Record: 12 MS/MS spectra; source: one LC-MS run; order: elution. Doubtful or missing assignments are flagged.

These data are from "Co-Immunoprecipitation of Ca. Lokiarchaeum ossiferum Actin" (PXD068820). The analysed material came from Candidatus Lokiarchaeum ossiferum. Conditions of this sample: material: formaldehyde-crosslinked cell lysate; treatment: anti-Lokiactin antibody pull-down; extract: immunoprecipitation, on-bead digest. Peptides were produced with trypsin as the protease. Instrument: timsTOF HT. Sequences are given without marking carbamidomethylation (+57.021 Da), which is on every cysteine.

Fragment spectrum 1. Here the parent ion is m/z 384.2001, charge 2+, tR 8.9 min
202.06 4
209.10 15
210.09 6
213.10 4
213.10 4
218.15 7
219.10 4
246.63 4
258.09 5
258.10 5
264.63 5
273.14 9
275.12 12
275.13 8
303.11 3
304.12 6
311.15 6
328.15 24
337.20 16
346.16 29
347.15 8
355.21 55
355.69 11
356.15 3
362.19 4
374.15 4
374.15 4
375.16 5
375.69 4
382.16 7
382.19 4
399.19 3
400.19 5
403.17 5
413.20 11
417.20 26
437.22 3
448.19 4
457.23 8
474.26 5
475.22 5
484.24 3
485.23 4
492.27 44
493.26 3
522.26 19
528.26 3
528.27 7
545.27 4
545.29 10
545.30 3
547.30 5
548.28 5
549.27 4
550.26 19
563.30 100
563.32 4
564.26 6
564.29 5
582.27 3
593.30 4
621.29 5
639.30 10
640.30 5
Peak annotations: {"218.15": "y(2)+ +AK", "355.21": "y(3)+ +H", "492.27": "y(4)+ +H", "246.63": "y(4)++", "563.30": "y(5)+ +A", "355.69": "y(6)++ +F", "413.20": "b(4)+", "550.26": "b(5)+ +H", "621.29": "b(6)+ +A", "311.15": "b(6)++", "337.20": "y(3)-H2O+", "522.26": "a(5)+", "593.30": "a(6)+", "375.69": "prec-NH3++", "346.16": "internal-AHH", "417.20": "internal-AHHA"}
Suggested sequence: GFAHHAK, probability 99%

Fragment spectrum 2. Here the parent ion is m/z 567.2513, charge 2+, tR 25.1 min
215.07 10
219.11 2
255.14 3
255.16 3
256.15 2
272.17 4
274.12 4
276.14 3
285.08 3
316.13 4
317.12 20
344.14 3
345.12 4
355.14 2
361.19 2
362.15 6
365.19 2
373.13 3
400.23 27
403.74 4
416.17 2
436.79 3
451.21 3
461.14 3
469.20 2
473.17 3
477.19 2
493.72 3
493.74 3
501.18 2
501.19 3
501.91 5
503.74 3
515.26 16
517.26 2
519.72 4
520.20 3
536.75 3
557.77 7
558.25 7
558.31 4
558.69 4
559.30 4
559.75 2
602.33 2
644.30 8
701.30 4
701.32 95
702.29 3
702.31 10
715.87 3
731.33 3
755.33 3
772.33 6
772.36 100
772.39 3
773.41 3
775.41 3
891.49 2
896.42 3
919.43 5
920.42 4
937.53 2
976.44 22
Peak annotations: {"272.17": "y(2)+ +PR", "400.23": "y(3)+ +Q", "515.26": "y(4)+ +D", "644.30": "y(5)+ +E", "701.32": "y(6)+ +G", "772.36": "y(7)+ +A", "919.43": "y(8)+ +F", "976.44": "y(9)+ +G", "215.07": "b(2)+ +(+43.01)-NG", "362.15": "b(3)+ +F", "755.33": "y(7)-NH3+", "451.21": "y(8)-H2O++", "345.12": "b(3)-NH3+", "473.17": "b(5)-NH3+", "558.25": "prec-H2O++", "276.14": "internal-GFA"}
Suggested sequence: (+43.01)-NGFAGEDQPR, probability 85%

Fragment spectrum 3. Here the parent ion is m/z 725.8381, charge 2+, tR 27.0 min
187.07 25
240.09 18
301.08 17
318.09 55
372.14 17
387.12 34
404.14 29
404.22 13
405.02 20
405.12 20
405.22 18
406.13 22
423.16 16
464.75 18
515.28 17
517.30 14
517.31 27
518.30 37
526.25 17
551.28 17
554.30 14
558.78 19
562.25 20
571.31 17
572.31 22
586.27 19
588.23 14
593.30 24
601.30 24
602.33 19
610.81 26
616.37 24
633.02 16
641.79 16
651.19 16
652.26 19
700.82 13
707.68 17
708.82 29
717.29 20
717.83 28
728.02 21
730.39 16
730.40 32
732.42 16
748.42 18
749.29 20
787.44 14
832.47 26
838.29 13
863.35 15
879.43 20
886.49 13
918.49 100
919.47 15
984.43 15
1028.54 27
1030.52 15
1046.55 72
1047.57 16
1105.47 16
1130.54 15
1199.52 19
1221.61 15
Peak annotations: {"404.22": "y(4)+", "517.30": "y(5)+ +L", "616.37": "y(6)+ +V", "730.40": "y(7)+ +N", "918.49": "y(9)+ +ST", "1046.55": "y(10)+ +Q", "610.81": "y(12)++ +SS", "318.09": "b(3)+ +DDS", "405.12": "b(4)+ +S", "1028.54": "y(10)-H2O+", "558.78": "y(11)-NH3++", "387.12": "b(4)-H2O+"}
Suggested sequence: DDSSQSTNVLGEAK, probability 75%

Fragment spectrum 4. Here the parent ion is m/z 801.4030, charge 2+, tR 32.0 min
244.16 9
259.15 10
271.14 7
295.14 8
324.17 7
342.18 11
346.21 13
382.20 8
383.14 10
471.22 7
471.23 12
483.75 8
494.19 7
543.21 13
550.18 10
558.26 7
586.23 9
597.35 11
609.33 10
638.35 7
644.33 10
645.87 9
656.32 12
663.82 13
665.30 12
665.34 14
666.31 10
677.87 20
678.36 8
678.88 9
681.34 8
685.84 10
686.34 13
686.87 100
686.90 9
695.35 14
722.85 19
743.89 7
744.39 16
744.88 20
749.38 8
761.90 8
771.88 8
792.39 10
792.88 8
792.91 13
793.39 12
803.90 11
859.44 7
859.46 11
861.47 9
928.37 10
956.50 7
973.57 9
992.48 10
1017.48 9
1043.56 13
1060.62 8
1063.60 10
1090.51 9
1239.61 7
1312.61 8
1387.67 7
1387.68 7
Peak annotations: {"609.33": "y(5)+", "859.46": "y(7)+ +HL", "956.50": "y(8)+ +P", "1043.56": "y(9)+ +S", "1387.68": "y(12)+ +QES", "743.89": "y(13)++ +V", "342.18": "b(3)+ +NVQ", "471.22": "b(4)+ +E", "558.26": "b(5)+ +S", "992.48": "b(9)+", "685.84": "y(12)-NH3++", "324.17": "b(3)-H2O+", "792.39": "prec-NH3++", "686.34": "y(12)-NH3++ isotope", "744.39": "y(13)++ isotope"}
Suggested sequence: NVQESSPHLFVESK selected as M+1, probability 99%

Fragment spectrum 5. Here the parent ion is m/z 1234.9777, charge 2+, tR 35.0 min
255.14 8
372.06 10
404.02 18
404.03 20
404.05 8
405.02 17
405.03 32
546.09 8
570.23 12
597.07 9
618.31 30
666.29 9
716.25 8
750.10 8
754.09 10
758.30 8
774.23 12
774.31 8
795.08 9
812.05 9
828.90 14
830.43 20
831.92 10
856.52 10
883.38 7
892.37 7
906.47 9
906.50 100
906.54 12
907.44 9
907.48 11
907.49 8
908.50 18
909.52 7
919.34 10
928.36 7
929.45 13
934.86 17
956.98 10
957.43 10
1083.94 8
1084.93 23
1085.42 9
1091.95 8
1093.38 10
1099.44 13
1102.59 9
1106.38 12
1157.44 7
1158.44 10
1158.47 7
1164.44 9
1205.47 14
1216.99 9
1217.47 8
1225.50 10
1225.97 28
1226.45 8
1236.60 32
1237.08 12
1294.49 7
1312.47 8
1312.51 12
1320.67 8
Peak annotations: {"666.29": "y(6)+", "1157.44": "y(10)+", "774.31": "b(7)+", "570.23": "b(5)-H2O+", "919.34": "b(8)-H2O+", "1164.44": "b(10)-H2O+", "1294.49": "b(11)-NH3+", "1225.97": "prec-NH3++", "1158.44": "y(10)+ isotope"}
Suggested sequence: EGNWTGEYNMETETCNTCGSK selected as M+1, probability 50%; else EGNWTGEYNMETETCN(+0.98)TCGSK, probability 10%

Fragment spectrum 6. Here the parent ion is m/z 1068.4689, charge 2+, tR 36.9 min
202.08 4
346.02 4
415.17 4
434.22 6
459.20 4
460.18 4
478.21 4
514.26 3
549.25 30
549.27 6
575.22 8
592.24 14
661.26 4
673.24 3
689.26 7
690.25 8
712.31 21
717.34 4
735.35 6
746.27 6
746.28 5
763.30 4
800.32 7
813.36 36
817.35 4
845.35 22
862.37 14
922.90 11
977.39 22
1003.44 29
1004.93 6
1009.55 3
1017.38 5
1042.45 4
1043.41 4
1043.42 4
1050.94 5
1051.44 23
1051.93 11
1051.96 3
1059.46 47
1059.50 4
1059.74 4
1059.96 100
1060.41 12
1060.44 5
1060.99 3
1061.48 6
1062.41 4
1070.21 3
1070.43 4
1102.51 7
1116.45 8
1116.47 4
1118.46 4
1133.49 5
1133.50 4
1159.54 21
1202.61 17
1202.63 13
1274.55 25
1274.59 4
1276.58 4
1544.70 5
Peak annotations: {"434.22": "y(4)+", "549.25": "y(5)+ +D", "712.31": "y(6)+ +Y", "813.36": "y(7)+ +T", "1003.44": "y(8)+ +W(+3.99)", "1102.51": "y(9)+ +V", "1159.54": "y(10)+ +G", "1274.55": "y(11)+ +D", "1544.70": "y(14)+ +NGV", "922.90": "y(17)++ +AND", "592.24": "b(5)+", "763.30": "b(7)+ +NG", "862.37": "b(8)+ +V", "977.39": "b(9)+ +D", "1133.49": "b(11)+ +GV", "459.20": "b(4)-H2O+", "460.18": "b(4)-NH3+", "575.22": "b(5)-NH3+", "689.26": "b(6)-NH3+", "746.27": "b(7)-NH3+", "845.35": "b(8)-NH3+", "1017.38": "b(10)-NH3+", "1116.45": "b(11)-NH3+", "1059.46": "prec-H2O++", "1059.96": "prec-NH3++"}
Suggested sequence: QYANDNGVDGVW(+3.99)TYDDATK, probability 90%

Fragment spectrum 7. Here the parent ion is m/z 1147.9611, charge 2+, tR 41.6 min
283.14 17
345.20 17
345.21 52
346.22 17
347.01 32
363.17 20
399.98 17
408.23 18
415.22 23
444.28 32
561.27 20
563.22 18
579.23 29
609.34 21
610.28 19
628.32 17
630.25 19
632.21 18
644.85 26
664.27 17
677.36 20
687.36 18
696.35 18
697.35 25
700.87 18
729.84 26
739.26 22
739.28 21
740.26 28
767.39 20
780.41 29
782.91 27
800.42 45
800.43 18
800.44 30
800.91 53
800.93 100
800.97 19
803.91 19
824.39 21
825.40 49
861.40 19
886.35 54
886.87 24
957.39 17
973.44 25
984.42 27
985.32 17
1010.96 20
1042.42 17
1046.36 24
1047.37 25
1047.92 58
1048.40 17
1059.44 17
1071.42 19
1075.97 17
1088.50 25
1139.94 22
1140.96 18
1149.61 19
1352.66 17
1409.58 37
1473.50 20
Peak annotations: {"345.21": "y(3)+ +TPK", "444.28": "y(4)+ +V", "767.39": "y(6)+ +CY", "824.39": "y(7)+ +G", "1088.50": "y(9)+ +YT", "739.28": "b(6)+", "886.35": "b(7)+ +F", "1046.36": "b(8)+ +C", "1047.37": "b(8)+ isotope"}
Suggested sequence: EAYCSQFCCYTGCYVTPK selected as M+1, probability 45%

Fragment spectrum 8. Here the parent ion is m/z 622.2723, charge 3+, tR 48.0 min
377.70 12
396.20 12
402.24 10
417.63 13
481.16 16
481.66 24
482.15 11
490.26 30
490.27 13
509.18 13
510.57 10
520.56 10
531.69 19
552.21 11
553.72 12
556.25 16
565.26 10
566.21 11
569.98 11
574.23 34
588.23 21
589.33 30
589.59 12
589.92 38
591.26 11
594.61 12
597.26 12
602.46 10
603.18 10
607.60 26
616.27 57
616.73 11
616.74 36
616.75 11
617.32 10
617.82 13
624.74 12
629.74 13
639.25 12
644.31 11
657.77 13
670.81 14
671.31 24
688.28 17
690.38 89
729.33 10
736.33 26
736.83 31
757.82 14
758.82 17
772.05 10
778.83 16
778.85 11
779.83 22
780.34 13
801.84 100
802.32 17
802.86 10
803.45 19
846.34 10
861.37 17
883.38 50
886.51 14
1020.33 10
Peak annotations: {"490.26": "y(4)+", "589.33": "y(5)+ +V", "690.38": "y(6)+ +T", "402.24": "y(7)++ +I", "670.81": "y(12)++", "736.33": "y(13)++ +M", "801.84": "y(14)++ +M", "883.38": "y(15)++ +Y", "616.27": "prec-H2O+++", "736.83": "y(13)++ isotope"}
Suggested sequence: VYMMPDGETITVSVER with a calcium ion in place of two protons (+37.947 Da); the site is not settled, probability 90%

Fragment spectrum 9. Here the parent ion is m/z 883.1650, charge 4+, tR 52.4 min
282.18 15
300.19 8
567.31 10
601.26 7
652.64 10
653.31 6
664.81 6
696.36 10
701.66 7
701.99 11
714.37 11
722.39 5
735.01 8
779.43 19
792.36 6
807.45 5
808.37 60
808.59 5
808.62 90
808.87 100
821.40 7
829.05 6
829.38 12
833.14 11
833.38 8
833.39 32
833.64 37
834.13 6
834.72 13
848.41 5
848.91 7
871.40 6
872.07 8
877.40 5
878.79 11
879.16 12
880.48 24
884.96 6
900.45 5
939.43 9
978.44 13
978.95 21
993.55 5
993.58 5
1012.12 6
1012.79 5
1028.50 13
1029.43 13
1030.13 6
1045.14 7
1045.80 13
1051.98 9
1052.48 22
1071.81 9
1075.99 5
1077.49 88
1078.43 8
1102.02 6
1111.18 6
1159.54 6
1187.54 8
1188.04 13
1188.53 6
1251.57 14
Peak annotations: {"978.44": "y(16)++", "652.64": "y(16)+++", "1051.98": "y(17)++ +F", "701.66": "y(17)+++", "1187.54": "y(20)++ +GDV", "1251.57": "y(21)++ +Q", "834.72": "y(21)+++", "877.40": "y(22)+++ +Q", "939.43": "y(23)+++ +W", "1045.14": "y(26)+++ +TSE", "1077.49": "y(27)+++ +P", "808.37": "y(27)++++", "833.14": "y(28)++++ +V", "300.19": "b(3)+ +LSV", "714.37": "b(7)+", "900.45": "b(8)+ +W", "1028.50": "b(9)+ +Q", "282.18": "b(3)-H2O+", "567.31": "b(6)-H2O+", "696.36": "b(7)-H2O+", "601.26": "internal-PTSEW", "701.99": "y(17)+++ isotope", "808.62": "y(27)++++ isotope", "808.87": "y(27)++++ 2nd isotope", "833.39": "y(28)++++ isotope", "833.64": "y(28)++++ 2nd isotope", "978.95": "y(16)++ isotope", "1188.04": "y(20)++ isotope"}
Suggested sequence: LSVPTSEWQQGDVFTCSVMHEALHNHYTQK, probability 40%

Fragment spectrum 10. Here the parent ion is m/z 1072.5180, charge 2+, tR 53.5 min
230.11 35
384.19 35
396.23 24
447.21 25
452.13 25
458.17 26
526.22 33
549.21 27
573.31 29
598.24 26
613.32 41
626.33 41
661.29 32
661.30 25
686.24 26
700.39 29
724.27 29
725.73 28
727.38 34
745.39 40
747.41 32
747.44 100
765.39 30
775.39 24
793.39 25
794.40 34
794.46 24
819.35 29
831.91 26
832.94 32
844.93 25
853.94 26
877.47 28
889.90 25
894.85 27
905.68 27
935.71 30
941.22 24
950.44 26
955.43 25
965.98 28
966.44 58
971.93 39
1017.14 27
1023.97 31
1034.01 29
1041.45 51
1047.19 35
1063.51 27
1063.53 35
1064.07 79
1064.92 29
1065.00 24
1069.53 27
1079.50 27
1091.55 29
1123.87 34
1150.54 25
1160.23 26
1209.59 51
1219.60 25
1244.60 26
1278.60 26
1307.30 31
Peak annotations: {"573.31": "y(6)+", "793.39": "y(8)+ +GY", "1150.54": "b(10)+", "1278.60": "b(11)+ +Q"}
Suggested sequence: VDEVFMGCVLQAGYGQGVGR selected as M+2, probability 30%

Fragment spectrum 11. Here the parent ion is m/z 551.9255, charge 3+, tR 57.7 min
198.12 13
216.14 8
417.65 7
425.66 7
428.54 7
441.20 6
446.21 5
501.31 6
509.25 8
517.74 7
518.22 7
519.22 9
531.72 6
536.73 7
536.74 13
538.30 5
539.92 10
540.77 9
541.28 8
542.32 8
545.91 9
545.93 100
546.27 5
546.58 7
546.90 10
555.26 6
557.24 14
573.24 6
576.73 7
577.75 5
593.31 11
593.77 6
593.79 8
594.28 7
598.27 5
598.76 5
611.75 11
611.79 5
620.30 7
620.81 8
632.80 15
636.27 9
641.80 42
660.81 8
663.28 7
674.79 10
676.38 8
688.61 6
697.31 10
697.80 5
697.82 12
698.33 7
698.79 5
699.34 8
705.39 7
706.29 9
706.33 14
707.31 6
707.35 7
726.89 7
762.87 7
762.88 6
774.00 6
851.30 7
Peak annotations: {"705.39": "y(6)+", "536.73": "y(9)++ +DD(+37.95)V", "641.80": "y(11)++ +PL", "706.33": "y(12)++ +E", "762.87": "y(13)++ +L", "632.80": "y(11)-H2O++", "697.31": "y(12)-H2O++", "697.82": "y(12)-NH3++", "545.93": "prec-H2O+++", "446.21": "internal-ICTA"}
Suggested sequence: ELEPLDDVICTAIK with a calcium ion in place of two protons (+37.947 Da) (unlocalised), probability 40%

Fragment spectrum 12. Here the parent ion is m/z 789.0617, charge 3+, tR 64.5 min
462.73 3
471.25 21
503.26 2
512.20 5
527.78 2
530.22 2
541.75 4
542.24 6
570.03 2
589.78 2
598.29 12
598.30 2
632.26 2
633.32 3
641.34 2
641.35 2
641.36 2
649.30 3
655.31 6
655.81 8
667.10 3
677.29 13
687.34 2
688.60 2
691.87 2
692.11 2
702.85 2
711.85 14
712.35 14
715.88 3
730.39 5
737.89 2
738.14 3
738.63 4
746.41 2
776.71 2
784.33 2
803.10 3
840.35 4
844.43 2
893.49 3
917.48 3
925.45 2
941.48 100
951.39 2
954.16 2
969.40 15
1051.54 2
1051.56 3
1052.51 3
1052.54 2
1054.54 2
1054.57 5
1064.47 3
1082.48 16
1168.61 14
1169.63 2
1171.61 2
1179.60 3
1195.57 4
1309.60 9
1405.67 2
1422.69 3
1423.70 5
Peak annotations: nothing assigned
Suggested sequence: unidentified